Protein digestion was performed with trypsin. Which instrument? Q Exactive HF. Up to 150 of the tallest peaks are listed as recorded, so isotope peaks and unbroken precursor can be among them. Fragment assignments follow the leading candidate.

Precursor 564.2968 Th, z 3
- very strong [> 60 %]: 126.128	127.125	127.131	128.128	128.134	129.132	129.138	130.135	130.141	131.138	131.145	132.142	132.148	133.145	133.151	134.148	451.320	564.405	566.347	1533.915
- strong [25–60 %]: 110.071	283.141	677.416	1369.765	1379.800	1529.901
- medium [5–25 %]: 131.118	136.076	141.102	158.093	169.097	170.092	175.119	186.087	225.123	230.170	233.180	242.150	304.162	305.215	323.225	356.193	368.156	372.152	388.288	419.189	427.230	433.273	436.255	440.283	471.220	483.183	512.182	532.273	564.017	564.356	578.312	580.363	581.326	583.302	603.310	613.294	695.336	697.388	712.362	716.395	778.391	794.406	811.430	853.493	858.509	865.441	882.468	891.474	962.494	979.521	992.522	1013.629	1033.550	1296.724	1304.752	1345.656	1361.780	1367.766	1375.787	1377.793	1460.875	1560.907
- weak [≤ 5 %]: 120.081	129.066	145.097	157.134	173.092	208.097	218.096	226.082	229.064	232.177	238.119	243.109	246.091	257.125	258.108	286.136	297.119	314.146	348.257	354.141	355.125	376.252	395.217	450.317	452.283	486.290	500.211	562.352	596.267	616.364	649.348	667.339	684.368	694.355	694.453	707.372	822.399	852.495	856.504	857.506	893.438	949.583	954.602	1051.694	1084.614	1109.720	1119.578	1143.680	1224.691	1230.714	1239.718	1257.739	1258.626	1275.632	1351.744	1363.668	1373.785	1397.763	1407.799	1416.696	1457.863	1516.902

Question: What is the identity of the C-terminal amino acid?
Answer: Lysine, i.e. K.

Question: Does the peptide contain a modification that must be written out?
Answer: Yes, the peptide has a TMTpro tag on K13.

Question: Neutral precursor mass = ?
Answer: Take the m/z, subtract 1.00728, multiply what remains by 3, and you get 1689.869 Da.

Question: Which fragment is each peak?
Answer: 451.320 = y1 | 566.347 = y2 | 697.388 = y3 | 811.430 = y4 | 882.468 = y5 | 979.521 = y6 | 242.150 = b2 | 356.193 = b3 | 427.230 = b4 | 613.294 = b6 | 712.362 = b7 | 794.406 = y4-NH3 | 865.441 = y5-NH3 | 962.494 = y6-NH3 | 225.123 = b2-NH3 | 596.267 = b6-NH3 | 694.355 = b7-H2O | 695.336 = b7-NH3 | 684.368 = a7 | 257.125 = internal-NAA | 258.108 = internal-AAD | 283.141 = internal-PAN | 314.146 = internal-QNA | 372.152 = internal-NAAD | 305.215 = tag ion | 126.128 = reporter | 127.125 = reporter | 127.131 = reporter | 128.128 = reporter | 128.134 = reporter | 129.132 = reporter | 129.138 = reporter | 130.135 = reporter | 130.141 = reporter | 131.138 = reporter | 131.145 = reporter | 132.142 = reporter | 132.148 = reporter | 133.145 = reporter | 133.151 = reporter | 134.148 = reporter

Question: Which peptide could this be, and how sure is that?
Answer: LQNAADVPANMDK(+304.21) 99%

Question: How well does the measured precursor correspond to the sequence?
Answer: Theoretical m/z = 564.2966, thus error = +0.3 ppm.

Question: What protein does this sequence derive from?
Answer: Cytosolic purine 5'-nucleotidase (Nt5c2, D3ZMY7), residues 9 to 21.

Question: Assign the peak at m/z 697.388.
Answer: Peak at m/z 697.388, assigned y3: the last 3 residues (MDK), charge 1+.

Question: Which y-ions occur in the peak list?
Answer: y1, y2, y3, y4, y5 and y6.